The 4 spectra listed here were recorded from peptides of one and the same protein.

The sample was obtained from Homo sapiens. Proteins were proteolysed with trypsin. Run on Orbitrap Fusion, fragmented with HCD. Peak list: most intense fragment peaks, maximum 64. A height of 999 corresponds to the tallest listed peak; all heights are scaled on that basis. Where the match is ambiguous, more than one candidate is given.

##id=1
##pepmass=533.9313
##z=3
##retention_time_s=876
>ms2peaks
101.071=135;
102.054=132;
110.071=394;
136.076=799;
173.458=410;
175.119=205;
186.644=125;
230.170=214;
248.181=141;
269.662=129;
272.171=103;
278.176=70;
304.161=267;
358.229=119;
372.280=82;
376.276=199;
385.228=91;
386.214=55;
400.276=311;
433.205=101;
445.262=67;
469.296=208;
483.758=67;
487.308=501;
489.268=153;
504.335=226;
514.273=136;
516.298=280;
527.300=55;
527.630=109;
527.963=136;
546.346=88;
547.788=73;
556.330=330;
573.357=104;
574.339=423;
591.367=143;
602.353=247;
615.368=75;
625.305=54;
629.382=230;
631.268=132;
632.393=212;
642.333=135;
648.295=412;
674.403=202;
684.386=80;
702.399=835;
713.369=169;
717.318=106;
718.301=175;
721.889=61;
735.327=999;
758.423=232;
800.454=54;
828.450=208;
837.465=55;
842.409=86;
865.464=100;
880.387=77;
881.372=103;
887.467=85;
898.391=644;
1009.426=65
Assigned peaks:
175.12	y1
304.16	y2
433.21	y3
648.30	y5
735.33	y6
898.39	y7
400.28	b2
487.31	b3
574.34	b4
702.40	b5
865.46	b6
631.27	y5-NH3
717.32	y6-H2O
718.30	y6-NH3
880.39	y7-H2O
881.37	y7-NH3
1009.43	y8-NH3
469.30	b3-H2O
556.33	b4-H2O
684.39	b5-H2O
372.28	a2
546.35	a4
674.40	a5
837.47	a6
101.07	Q immonium
102.05	E immonium
136.08	Y immonium
230.17	tag ion
Rank 1: [+229.1629]-GISSQYSNTEER (99%)
Looks chimeric with: [+229.1629]-QSALEEAQQNPR [z=3] - y2 272.17, y3 386.21, b2 445.26, y4 514.27, b3 516.30, b4 629.38, y5 642.33, y6 713.37, b5 758.42, y7 842.41, b6 887.47

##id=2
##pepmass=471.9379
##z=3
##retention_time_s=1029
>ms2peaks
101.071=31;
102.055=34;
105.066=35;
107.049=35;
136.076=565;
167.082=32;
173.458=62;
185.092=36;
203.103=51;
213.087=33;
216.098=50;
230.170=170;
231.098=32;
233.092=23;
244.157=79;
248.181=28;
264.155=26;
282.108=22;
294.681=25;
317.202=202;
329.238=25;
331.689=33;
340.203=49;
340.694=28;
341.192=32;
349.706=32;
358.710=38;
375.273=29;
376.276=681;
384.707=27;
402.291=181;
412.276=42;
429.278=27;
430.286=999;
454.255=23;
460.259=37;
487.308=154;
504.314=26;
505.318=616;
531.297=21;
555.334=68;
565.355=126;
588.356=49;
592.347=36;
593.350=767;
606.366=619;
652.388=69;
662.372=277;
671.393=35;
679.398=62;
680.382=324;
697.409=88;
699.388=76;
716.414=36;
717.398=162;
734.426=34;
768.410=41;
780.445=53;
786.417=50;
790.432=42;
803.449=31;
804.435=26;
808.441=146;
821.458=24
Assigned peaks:
376.28	y1
505.32	y2
606.37	y3
734.43	y4
821.46	y5
317.20	b1
430.29	b2
593.35	b3
680.38	b4
808.44	b5
487.31	y2-H2O
244.16	y2-H2O++
588.36	y3-H2O
294.68	y3-H2O++
716.41	y4-H2O
717.40	y4-NH3
358.71	y4-H2O++
803.45	y5-H2O
804.44	y5-NH3
412.28	b2-H2O
662.37	b4-H2O
790.43	b5-H2O
402.29	a2
565.36	a3
652.39	a4
780.45	a5
203.10	internal TE-CO
213.09	internal TE-H2O
216.10	internal SQ
231.10	internal TE
101.07	Q immonium
102.06	E immonium
136.08	Y immonium
230.17	tag ion
Rank 1: [+229.1629]-SIYSQTEK[+229.1629] (99%)

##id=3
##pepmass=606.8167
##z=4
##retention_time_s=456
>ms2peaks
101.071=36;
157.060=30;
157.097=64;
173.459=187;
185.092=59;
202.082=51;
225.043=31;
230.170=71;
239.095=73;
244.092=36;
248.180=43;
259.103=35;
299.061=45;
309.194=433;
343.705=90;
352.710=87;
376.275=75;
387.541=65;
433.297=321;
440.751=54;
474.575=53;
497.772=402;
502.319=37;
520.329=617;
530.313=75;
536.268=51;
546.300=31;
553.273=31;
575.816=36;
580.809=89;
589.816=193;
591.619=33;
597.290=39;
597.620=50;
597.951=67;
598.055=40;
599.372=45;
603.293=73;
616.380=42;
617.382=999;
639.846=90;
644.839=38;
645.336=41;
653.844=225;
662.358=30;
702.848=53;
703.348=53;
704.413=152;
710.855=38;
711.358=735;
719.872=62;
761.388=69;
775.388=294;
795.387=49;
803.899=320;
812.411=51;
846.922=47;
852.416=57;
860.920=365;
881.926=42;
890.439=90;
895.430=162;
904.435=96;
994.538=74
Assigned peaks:
376.28	y1
433.30	y2
520.33	y3
617.38	y4
309.19	y4++
704.41	y5
352.71	y5++
440.75	b6++
994.54	b7
497.77	b7++
546.30	b8++
589.82	b9++
653.84	b10++
711.36	b11++
474.58	b11+++
775.39	b12++
803.90	b13++
536.27	b13+++
860.92	b14++
904.44	b15++
603.29	b15+++
502.32	y3-H2O
599.37	y4-H2O
343.71	y5-H2O++
580.81	b9-H2O++
644.84	b10-H2O++
645.34	b10-NH3++
702.85	b11-NH3++
795.39	b13-NH3++
895.43	b15-H2O++
157.10	internal PS-CO
185.09	internal PS
202.08	internal NS
244.09	internal QD
259.10	internal GNS
101.07	Q immonium
230.17	tag ion
703.35	b11-NH3++ 13C
Rank 1: [+229.1629]-AHRGTQNPSQDQGNSPSGK[+229.1629] (99%)

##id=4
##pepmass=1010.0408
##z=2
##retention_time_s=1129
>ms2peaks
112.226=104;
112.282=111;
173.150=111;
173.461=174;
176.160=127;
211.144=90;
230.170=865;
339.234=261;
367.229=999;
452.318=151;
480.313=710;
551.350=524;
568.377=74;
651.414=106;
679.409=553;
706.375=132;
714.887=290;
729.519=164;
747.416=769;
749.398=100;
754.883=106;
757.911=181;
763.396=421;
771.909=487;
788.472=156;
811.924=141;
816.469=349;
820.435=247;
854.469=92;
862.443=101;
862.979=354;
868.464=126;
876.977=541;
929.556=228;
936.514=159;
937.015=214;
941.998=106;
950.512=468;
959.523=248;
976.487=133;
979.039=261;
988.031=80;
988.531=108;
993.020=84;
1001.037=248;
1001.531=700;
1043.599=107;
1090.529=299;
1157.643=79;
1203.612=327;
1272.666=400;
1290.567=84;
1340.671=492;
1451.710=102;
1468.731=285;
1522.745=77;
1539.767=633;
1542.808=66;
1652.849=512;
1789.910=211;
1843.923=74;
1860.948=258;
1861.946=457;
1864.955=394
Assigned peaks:
747.42	y6
862.44	y7
976.49	y8
1090.53	y9
1203.61	y10
1340.67	y11
1468.73	y12
1539.77	y13
1652.85	y14
367.23	b1
480.31	b2
551.35	b3
679.41	b4
816.47	b5
929.56	b6
1043.60	b7
1157.64	b8
1272.67	b9
714.89	b10++
1542.81	b11
771.91	b11++
820.44	b12++
876.98	b13++
950.51	b14++
1451.71	y12-NH3
1522.75	y13-NH3
706.38	b10-NH3++
763.40	b11-NH3++
811.92	b12-NH3++
868.46	b13-NH3++
942.00	b14-NH3++
339.23	a1
452.32	a2
651.41	a4
788.47	a5
1001.04	parent-H2O++
1001.53	parent-NH3++
211.14	internal PL
230.17	tag ion
Rank 1: [+229.1629]-HLAQHLNNDRNPLFT (99%)

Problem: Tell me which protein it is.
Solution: Semenogelin-1 (SEMG1, P04279).

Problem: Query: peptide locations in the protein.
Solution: AHRGTQNPSQDQGNSPSGK (135-153), GISSQYSNTEER (154-165), SIYSQTEK (373-380), HLAQHLNNDRNPLFT (448-462).

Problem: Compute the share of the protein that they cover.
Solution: Sequence coverage: 54/462 residues, 12%.